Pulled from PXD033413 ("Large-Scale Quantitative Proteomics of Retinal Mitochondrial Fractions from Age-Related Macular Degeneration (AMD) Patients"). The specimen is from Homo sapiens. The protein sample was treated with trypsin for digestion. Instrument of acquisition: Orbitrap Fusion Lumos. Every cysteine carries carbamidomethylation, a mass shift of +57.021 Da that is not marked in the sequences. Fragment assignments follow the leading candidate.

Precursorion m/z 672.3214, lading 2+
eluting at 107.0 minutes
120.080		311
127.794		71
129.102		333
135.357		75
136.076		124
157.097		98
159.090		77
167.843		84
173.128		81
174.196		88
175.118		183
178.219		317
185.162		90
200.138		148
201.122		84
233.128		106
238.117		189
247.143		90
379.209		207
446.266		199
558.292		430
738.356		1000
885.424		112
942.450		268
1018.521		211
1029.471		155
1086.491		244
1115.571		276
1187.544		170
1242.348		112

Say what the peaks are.
mz,ion
738.356,y6
129.102,a2
120.080,F immonium
942.450,y8
1086.491,y10
379.209,y3
175.118,y1
1187.544,y11
1029.471,y9
885.424,y7
157.097,b2
201.122,VT internal
173.128,VT-CO internal

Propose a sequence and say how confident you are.
* GVTGSGFPFDFGR - 99%

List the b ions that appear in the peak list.
b2.

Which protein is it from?
TBC1 domain family member 2B (TBC1D2B, Q9UPU7), residues 283 to 295.

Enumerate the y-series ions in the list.
y1, y3, y6, y7, y8, y9, y10 and y11.

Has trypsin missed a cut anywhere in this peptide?
It has none.